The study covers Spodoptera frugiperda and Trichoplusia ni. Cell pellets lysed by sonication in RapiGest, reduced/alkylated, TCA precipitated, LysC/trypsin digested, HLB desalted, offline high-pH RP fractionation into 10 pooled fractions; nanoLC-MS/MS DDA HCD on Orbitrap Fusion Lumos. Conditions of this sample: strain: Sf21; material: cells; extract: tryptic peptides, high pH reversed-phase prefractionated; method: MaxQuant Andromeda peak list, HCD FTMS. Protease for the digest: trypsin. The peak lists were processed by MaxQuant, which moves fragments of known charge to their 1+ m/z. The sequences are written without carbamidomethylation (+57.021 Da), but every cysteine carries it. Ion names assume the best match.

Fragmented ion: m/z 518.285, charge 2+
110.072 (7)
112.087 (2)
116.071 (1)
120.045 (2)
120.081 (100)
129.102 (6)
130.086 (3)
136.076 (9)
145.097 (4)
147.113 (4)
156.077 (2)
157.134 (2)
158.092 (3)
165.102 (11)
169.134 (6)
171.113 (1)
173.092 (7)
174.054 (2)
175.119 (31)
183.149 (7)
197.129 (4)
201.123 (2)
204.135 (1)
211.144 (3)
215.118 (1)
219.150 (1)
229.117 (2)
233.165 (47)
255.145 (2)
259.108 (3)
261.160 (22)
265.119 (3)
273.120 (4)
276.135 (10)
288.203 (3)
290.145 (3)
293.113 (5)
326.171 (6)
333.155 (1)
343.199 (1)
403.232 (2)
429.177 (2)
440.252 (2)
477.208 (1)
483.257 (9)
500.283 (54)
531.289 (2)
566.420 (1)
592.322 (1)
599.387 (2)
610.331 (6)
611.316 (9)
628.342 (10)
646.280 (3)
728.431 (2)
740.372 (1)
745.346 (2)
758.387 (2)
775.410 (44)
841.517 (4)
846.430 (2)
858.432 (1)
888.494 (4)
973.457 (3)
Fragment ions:
- 112.087: imm(R-NH3)
- 120.081: imm(F)
- 158.092: y1-NH3
- 175.119: y1
- 183.149: PI-CO internal
- 201.123: ID-CO internal
- 211.144: PI internal
- 229.117: ID internal
- 233.165: a2
- 261.160: b2
- 273.120: y2-NH3
- 276.135: FQ internal
- 290.145: y2
- 326.171: PID internal
- 403.232: y3
- 483.257: y4-NH3
- 500.283: y4
- 610.331: y5-H2O
- 611.316: y5-NH3
- 628.342: y5
- 758.387: y6-NH3
- 775.410: y6
- 888.494: y7
Top candidate: FLFQPIDR [99%]
Mods: none; Molecular formula: C50H74N12O12; Monoisotopic mass: 1034.5549 Da; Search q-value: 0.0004; Observed mass: 1034.555 Da; Order not shown by the fragments: none